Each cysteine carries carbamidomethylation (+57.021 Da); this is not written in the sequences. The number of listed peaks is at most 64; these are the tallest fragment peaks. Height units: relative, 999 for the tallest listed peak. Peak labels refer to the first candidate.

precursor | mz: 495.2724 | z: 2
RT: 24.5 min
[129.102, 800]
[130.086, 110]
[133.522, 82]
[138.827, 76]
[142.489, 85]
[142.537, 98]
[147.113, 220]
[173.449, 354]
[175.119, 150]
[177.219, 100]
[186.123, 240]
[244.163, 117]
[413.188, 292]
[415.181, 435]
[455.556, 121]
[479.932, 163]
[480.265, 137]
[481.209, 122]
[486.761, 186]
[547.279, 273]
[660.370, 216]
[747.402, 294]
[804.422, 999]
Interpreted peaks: {"y1-H2O": 129.102, "y1-NH3": 130.086, "y1": 147.113, "b2": 186.123, "precursor-NH3 2+": 486.761, "y6": 547.279, "y7": 660.370, "y8": 747.402, "y9": 804.422}
Top hit: GKGSLGSQGAK
Confidence in the match: 0.99
Error: +0.1 ppm | Share of listed intensity explained: 59% | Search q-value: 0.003 | Taxon: Homo sapiens

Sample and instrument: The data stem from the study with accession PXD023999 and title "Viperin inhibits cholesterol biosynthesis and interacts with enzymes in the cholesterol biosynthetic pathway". Source organism: Homo sapiens. Sample conditions: strain: HEK293T; material: cells; genotype: 3x-FLAG empty vector; treatment: anti-FLAG pull-down; extract: anti-FLAG immunoprecipitation. The proteins had been digested by trypsin. The measurements used Orbitrap Fusion as the mass spectrometer and HCD for fragmentation.